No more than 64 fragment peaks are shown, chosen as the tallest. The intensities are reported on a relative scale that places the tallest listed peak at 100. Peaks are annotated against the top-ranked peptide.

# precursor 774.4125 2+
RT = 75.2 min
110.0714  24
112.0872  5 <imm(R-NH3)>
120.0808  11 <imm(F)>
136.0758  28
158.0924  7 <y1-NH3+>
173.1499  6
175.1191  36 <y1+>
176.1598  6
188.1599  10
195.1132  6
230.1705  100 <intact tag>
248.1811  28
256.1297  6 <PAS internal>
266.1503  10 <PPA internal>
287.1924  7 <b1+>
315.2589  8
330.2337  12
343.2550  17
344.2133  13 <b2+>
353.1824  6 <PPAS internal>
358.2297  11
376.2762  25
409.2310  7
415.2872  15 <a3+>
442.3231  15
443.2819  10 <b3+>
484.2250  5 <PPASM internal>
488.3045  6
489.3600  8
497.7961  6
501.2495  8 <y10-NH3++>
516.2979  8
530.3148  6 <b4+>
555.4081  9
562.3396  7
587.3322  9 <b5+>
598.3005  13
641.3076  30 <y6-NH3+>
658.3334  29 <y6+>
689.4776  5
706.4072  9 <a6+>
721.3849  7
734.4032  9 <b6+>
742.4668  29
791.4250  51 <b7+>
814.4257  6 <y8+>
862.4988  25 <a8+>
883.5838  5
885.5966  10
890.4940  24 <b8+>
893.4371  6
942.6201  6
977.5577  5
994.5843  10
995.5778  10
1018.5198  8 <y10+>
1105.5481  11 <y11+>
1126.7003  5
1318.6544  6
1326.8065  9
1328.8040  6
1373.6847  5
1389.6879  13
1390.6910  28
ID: (+229.16)-GGVSGFGVPPASMR
Assignment confidence: very high
Formula: C65[13C]4H111N18[15N]O19S | Precursor mass error: -1.6 ppm | Bond coverage: 9 of 13 | Protein match: Derlin-1 (DERL1, Q9BUN8) | Position in protein: 215-228 | Species: Homo sapiens

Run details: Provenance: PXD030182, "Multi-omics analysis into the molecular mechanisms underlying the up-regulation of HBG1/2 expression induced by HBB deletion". The material is from Homo sapiens. Sample conditions: strain: HUDEP2; material: cells; mixed conditions: wild type and HBB knockout. Digestion was done with trypsin. Spectra from LTQ Orbitrap, fragmentation method HCD.